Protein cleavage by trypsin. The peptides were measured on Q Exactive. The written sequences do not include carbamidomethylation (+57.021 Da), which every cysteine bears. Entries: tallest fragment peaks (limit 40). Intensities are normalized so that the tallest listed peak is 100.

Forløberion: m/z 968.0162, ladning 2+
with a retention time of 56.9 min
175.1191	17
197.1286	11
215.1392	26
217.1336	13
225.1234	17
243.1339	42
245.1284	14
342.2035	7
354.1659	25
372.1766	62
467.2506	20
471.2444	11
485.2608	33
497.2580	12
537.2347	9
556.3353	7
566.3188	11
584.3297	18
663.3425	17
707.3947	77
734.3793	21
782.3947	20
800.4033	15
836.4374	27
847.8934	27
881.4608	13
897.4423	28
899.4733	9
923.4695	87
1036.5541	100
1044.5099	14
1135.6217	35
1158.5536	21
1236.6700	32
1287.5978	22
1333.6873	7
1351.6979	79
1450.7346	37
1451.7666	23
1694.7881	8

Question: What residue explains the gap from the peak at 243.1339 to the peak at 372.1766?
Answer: The peaks are 129.0427 apart, matching glutamate (E) with residue mass 129.0426.

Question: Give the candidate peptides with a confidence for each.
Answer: ELELVDTVISEPLGGAHR (near certain, 99%)

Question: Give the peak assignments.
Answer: {"y1": 175.1191, "a2": 215.1392, "b2-H2O": 225.1234, "b2": 243.1339, "ELV internal": 342.2035, "b3-H2O": 354.1659, "b3": 372.1766, "b4-H2O": 467.2506, "b4": 485.2608, "y5": 497.2580, "a5": 556.3353, "b5-H2O": 566.3188, "b5": 584.3297, "y7": 707.3947, "b7-H2O": 782.3947, "b7": 800.4033, "y8": 836.4374, "b8-H2O": 881.4608, "b8": 899.4733, "y9": 923.4695, "y10": 1036.5541, "y11": 1135.6217, "y12": 1236.6700, "y13-H2O": 1333.6873, "y13": 1351.6979}
Likely interfering peptide: ELPFYENFYAGGSSTVR/2 at m/z 968.96, with y7 663.3425, y8 734.3793, y9 897.4423, y10 1044.5099, y11 1158.5536, y12 1287.5978, y15 1694.7881